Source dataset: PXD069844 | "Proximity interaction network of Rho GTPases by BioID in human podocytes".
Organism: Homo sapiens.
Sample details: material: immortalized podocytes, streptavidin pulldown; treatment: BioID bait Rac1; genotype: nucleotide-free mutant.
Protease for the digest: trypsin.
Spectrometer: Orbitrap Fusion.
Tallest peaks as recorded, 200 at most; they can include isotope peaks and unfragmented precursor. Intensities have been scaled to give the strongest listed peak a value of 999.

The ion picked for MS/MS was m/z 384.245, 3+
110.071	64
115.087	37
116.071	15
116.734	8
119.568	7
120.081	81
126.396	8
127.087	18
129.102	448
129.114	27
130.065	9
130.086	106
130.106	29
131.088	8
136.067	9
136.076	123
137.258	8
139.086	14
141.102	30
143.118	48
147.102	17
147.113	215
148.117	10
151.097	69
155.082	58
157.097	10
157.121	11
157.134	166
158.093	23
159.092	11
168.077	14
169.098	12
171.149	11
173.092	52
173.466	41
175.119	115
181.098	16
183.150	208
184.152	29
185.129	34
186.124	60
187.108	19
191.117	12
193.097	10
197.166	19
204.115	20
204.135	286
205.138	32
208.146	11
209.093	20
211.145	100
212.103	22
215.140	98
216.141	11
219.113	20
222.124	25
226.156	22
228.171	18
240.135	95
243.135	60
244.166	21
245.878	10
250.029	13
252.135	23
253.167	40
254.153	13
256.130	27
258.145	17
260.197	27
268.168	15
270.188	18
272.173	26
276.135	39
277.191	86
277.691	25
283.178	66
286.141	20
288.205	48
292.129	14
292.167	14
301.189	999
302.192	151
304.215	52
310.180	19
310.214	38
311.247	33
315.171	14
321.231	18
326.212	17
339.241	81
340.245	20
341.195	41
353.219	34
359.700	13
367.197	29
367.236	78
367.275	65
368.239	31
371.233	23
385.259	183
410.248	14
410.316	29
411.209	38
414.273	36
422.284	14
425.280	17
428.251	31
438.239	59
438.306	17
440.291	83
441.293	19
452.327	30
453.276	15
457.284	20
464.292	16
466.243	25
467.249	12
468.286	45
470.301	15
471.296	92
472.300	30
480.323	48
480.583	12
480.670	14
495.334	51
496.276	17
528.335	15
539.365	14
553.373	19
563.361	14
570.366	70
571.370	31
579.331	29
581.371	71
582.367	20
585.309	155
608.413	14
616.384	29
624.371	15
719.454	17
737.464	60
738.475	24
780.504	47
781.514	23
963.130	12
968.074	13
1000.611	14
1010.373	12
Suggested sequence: LEKPIVGIPGK (near certain)
Explained intensity: 51%
Bond coverage: 9 of 10
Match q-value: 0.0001
Protein's organism: Homo sapiens
Matched peaks: y_1 +K at 147.11, y_2 +G at 204.14, y_3 +P at 301.19, y_3 2+ at 151.10, y_4 +I at 414.27, y_5 +G at 471.30, y_6 +V at 570.37, y_8 +PI at 780.50, b_2 +LE at 243.14, b_3 +K at 371.23, b_4 +P at 468.29, b_5 +I at 581.37, b_7 +VG at 737.46, y_1-H2O at 129.10, y_1-NH3 at 130.09, y_2-H2O at 186.12, y_2-NH3 at 187.11, y_3-H2O at 283.18, b_3-H2O at 353.22, b_5-H2O at 563.36, b_7-H2O at 719.45, a_2 at 215.14, a_4 at 440.29, a_5 at 553.37, int GIP at 268.17, int PIV at 310.21, int KPI at 339.24, int PIVG at 367.24, int PIVGI at 480.32, y_1-NH3 isotope at 131.09, y_1 isotope at 148.12, y_2 isotope at 205.14, a_2 isotope at 216.14, y_3 isotope at 302.19, int KPI isotope at 340.25, int PIVG isotope at 368.24, a_4 isotope at 441.29, y_5 isotope at 472.30, y_6 isotope at 571.37, y_8 isotope at 781.51